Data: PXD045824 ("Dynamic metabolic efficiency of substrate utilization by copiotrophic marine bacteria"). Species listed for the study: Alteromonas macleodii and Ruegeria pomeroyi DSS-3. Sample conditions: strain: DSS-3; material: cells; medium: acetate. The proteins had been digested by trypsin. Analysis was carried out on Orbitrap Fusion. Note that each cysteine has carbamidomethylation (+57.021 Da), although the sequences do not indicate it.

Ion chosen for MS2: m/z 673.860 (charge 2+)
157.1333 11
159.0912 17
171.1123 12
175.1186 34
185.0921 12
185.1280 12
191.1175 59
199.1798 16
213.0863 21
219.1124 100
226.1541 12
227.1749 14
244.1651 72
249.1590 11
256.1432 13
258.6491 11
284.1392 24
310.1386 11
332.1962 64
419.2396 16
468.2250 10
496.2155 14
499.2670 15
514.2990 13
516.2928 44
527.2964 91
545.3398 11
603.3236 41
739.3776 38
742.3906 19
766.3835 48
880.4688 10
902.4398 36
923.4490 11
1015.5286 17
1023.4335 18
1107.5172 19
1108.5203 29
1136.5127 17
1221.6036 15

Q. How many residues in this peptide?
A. Number of residues: 11.

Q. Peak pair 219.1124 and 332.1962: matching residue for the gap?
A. The gap equals 113.0838 and corresponds to leucine or isoleucine (L/I), which has a residue mass of 113.0841.

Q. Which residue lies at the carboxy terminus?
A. K, that is, lysine.

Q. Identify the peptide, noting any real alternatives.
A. AFLLYPDPWPK
How sure: confident, 99%

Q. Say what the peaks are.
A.
  159.0912 imm. W
  185.0921 internal-PD-CO
  191.1175 a2
  199.1798 internal-LL-CO
  213.0863 internal-PD
  219.1124 b2
  226.1541 y2-H2O
  227.1749 internal-LL
  244.1651 y2
  256.1432 internal-PW-CO
  284.1392 internal-PW
  310.1386 internal-PDP
  332.1962 b3
  496.2155 internal-PDPW
  527.2964 y4
  739.3776 y6
  902.4398 y7
  1015.5286 y8